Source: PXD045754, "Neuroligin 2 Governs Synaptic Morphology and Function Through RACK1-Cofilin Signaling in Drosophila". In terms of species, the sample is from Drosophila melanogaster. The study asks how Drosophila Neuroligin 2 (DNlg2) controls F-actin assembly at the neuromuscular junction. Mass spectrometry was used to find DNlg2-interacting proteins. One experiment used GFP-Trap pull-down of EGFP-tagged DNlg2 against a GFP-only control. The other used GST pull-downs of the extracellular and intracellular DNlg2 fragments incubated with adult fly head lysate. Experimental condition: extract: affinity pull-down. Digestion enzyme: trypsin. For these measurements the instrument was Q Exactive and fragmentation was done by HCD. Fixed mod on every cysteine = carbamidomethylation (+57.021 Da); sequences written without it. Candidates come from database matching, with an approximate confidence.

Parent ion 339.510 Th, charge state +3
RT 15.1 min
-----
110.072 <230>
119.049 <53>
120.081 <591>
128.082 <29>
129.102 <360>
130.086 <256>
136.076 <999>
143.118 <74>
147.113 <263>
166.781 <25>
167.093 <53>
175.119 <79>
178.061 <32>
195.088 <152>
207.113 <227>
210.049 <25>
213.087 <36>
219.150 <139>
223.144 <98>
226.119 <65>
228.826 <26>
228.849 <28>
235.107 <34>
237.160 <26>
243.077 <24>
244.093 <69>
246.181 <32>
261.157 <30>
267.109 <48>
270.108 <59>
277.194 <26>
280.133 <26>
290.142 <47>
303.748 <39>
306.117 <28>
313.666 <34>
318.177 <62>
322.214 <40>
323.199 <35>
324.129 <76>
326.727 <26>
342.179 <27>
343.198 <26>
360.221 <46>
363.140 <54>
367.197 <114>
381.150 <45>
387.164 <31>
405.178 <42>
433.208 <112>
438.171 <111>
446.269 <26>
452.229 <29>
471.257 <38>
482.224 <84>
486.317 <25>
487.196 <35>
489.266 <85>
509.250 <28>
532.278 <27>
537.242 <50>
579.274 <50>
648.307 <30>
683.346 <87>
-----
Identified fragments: 147.113 -> y_1, 246.181 -> y_2, 360.221 -> y_3, 489.266 -> y_4, 313.666 -> y_5^2, 683.346 -> y_6, 342.179 -> y_6^2, 129.102 -> y_1-H2O, 130.086 -> y_1-NH3, 343.198 -> y_3-NH3, 471.257 -> y_4-H2O, 143.118 -> a_2, 306.117 -> int. GHE-H2O, 324.129 -> int. GHE, 363.140 -> int. HEN-H2O, 381.150 -> int. HEN, 438.171 -> int. GHEN, 487.196 -> int. YGHE, 110.072 -> imm. H, 136.076 -> imm. Y
Suggested sequence: VAYGHENVK
Estimated confidence: secure, 99%
PTMs: none
Formula: C45H69N13O14
Share of listed intensity explained: 50%
Bonds covered: 6 of 8
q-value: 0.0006
Protein match: Voltage-dependent anion-selective channel (porin, Q94920)
Taxon: Drosophila melanogaster